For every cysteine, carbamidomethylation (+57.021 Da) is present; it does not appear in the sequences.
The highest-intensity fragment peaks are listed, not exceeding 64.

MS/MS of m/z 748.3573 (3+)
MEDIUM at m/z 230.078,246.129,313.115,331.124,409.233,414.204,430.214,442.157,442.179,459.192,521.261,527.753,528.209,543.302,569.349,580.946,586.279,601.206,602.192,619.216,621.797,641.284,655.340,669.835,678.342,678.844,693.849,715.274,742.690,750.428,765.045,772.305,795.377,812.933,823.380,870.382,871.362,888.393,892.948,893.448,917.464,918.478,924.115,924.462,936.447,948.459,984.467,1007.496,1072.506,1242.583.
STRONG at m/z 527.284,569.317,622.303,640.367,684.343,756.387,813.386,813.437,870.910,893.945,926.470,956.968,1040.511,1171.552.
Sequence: DNTQCLGVIAMNLEDGSLHR [0.50]; else DNTQCIGVIAMNLEDGSLHR [0.50]
Measured neutral mass: 2242.050 Da
Fragment ions (top candidate): 569.317 is y5, 684.343 is y6, 813.386 is y7, 926.470 is y8, 1040.511 is y9, 1171.552 is y10, 586.279 is y10^2+, 1242.583 is y11, 621.797 is y11^2+, 678.342 is y12^2+, 756.387 is y14^2+, 812.933 is y15^2+, 892.948 is y16^2+, 956.968 is y17^2+, 1007.496 is y18^2+, 230.078 is b2, 331.124 is b3, 459.192 is b4, 619.216 is b5, 888.393 is b8, 1072.506 is b10, 795.377 is y7-H2O, 669.835 is y12-NH3^2+, 948.459 is y17-NH3^2+, 313.115 is b3-H2O, 442.157 is b4-NH3, 601.206 is b5-H2O, 602.192 is b5-NH3, 715.274 is b6-NH3, 772.305 is b7-NH3, 870.382 is b8-H2O, 871.362 is b8-NH3, 742.690 is p-NH3^3+, 430.214 is int(CLGV), 678.844 is y12^2+ isotope, 813.437 is y15^2+ isotope, 893.448 is y16^2+ isotope, 893.945 is y16^2+ 2nd isotope

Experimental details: The sample under study is from Adineta vaga. Conditions of this sample: material: whole animal soluble protein extract. The peptides result from digestion with trypsin. Tandem mass spectra were obtained on timsTOF Pro.